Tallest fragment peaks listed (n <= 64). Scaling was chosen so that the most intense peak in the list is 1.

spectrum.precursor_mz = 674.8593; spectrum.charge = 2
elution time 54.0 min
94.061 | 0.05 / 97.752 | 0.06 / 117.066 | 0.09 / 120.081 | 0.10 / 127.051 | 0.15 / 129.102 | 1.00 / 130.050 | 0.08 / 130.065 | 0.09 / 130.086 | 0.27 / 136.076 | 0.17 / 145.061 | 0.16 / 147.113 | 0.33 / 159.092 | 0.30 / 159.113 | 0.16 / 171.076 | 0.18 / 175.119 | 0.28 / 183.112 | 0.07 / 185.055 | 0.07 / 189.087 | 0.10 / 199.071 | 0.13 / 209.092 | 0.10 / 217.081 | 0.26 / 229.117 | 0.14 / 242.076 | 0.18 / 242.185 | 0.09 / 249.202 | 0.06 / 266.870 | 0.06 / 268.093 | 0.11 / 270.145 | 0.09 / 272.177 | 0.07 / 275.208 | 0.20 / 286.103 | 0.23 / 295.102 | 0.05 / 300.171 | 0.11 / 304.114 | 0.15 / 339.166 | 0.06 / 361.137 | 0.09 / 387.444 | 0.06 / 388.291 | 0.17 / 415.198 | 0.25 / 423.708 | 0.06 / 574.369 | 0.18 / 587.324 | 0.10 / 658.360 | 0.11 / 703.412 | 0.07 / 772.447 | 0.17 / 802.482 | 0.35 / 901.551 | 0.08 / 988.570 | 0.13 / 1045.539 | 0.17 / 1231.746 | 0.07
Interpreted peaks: 147.113 is y1; 275.208 is y2; 388.291 is y3; 574.369 is y4; 703.412 is y5; 802.482 is y6; 901.551 is y7; 988.570 is y8; 145.061 is b2; 361.137 is b4; 129.102 is y1-H2O; 130.086 is y1-NH3; 127.051 is b2-H2O; 242.076 is b3-H2O; 117.066 is a2; 286.103 is internal-SDT-H2O; 304.114 is internal-SDT; 415.198 is internal-VEW; 159.092 is immonium W
Suggested sequence: GSDTSVVEWLKK, almost certain
Chemical formula: C60H97N15O20; Precursor error: +0.5 ppm; Protein's organism: Priestia megaterium; Precursor neutral mass: 1347.704 Da

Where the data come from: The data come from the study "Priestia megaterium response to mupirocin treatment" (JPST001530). The biological source of the sample is Priestia megaterium NBRC 15308 = ATCC 14581. Proteins were cut into peptides with trypsin. Instrument used: Q Exactive.